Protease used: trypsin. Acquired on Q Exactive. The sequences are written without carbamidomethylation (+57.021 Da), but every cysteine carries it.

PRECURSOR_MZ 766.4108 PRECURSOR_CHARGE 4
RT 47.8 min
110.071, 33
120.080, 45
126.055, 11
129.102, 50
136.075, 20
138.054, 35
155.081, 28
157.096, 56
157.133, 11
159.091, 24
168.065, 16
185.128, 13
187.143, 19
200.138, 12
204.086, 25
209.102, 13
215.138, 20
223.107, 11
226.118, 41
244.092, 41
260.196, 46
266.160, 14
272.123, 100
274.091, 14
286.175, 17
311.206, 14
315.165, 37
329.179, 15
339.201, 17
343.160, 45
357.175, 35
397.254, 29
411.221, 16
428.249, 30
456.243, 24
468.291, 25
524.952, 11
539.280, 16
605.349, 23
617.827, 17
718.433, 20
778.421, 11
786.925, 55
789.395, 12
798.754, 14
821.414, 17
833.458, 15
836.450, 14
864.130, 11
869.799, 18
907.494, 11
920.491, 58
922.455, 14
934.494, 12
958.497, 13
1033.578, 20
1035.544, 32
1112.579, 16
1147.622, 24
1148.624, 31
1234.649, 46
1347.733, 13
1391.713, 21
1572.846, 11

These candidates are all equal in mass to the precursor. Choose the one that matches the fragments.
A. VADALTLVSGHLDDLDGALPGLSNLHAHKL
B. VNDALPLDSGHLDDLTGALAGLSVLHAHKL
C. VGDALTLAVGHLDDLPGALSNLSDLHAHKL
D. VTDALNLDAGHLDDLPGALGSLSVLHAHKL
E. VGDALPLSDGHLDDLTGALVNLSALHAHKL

VGDALTLAVGHLDDLPGALSNLSDLHAHKL, option C. b and y ions matched in the spectrum: 6 for A, 5 for B, 22 for C, 5 for D and 11 for E.

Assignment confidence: firm, 99%
Identified fragments: 272.123 (b3), 920.491 (y8), 157.096 (b2), 786.925 (y15++), 129.102 (a2), 1234.649 (y11), 260.196 (y2), 343.160 (b4), 244.092 (GDA internal), 226.118 (PGA internal), 315.165 (a4), 357.175 (GDAL internal), 110.071 (immonium H), 1148.624 (y10 isotope), 428.249 (a5), 397.254 (y3), 155.081 (PG internal), 468.291 (y4), 456.243 (b5), 1147.622 (y10), 605.349 (y5), 215.138 (LT internal), 718.433 (y6), 1033.578 (y9), 187.143 (LT-CO internal), 869.799 (y25+++), 286.175 (ALT internal), 339.201 (LPGA internal), 617.827 (y11++), 539.280 (b6-H2O), 833.458 (y7), 329.179 (GALS internal), 266.160 (HK internal), 209.102 (HA internal), 958.497 (b20++), 1347.733 (y12), 185.128 (AL internal), 907.494 (y26+++), 524.952 (y15+++), 1572.846 (y15), 157.133 (AL-CO internal)